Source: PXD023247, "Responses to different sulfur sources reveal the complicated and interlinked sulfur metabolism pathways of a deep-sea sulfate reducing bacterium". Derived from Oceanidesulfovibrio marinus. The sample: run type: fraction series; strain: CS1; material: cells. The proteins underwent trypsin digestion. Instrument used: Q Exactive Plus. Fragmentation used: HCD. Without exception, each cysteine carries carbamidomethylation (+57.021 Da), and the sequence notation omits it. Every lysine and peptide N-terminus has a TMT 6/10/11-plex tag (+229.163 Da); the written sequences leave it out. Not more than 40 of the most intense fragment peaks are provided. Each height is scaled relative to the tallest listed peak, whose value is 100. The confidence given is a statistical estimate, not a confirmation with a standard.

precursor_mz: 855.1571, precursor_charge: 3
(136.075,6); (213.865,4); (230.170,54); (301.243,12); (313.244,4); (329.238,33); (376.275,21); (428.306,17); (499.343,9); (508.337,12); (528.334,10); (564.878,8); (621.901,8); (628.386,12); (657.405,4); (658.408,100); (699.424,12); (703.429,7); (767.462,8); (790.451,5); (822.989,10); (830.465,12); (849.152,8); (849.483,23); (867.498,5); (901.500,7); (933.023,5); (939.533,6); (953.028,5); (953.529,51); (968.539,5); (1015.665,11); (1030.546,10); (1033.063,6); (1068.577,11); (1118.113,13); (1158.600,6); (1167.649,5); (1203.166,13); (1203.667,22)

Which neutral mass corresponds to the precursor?
The calculation (m/z − 1.00728) × 3 returns 2562.449 Da.

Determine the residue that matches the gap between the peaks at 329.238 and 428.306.
A gap of 99.068 fits valine (V), residue mass 99.068.

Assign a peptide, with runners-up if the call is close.
VVAEAMAEQYNLKPGQK
Reliability: 0.99
Close rivals: none

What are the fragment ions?
imm Y = 136.075, whole tag = 230.170, a1 = 301.243, b1 = 329.238, y1 = 376.275, b2 = 428.306, b3 = 499.343, y5^2+ = 508.337, y6^2+ = 564.878, y7^2+ = 621.901, b4 = 628.386, y4 = 658.408, b5 = 699.424, y8^2+ = 703.429, y9^2+ = 767.462, b6 = 830.465, precursor-18^3+ = 849.152, precursor-17^3+ = 849.483, y11^2+ = 867.498, b7 = 901.500, y12^2+ = 933.023, b13^2+ = 953.529, y13^2+ = 968.539, y5 = 1015.665, b8 = 1030.546, y14^2+ = 1033.063, y15^2+ = 1068.577, y16^2+ = 1118.113, b9 = 1158.600

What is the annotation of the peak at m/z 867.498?
The m/z 867.498 peak is y11^2+, meaning the last 11 residues (AEQYNLKPGQK), charge 2+.

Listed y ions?
y1, y4, y5, y6, y7, y8, y9, y11, y12, y13, y14, y15 and y16.